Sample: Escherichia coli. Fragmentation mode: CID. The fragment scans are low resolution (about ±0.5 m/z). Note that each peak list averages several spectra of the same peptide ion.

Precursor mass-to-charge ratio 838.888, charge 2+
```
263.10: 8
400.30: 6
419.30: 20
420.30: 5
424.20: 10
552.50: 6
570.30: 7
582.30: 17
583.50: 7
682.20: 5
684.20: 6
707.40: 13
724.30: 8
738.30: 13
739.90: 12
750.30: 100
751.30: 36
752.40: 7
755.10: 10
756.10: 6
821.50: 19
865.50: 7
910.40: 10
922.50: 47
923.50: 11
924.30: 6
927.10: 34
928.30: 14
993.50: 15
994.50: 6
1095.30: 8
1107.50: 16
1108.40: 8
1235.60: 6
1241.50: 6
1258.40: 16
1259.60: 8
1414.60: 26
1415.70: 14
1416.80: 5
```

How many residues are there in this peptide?
15 residues long.

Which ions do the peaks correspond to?
y2 263.10, y3 419.30, y4 582.30, y6 750.30, y7 865.50, y8 922.50, y9 993.50, y10 1107.50, y11 1235.60, y12++ 682.20, y13++ 739.90, b5 570.30, b6 684.20, b7 755.10, b9 927.10, b11 1095.30, b12 1258.40, b13 1414.60, b4-H2O 424.20, b7-NH3 738.30, b9-NH3 910.40, b12-NH3 1241.50, y3 M+1 420.30, y6 M+1 751.30, b7 M+1 756.10, y8 M+1 923.50, y9 M+1 994.50, y10 M+1 1108.40, b12 M+1 1259.60, b13 M+1 1415.70

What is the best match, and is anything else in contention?
VVDQQNAGDPAYRPM[Oxidation] - 0.99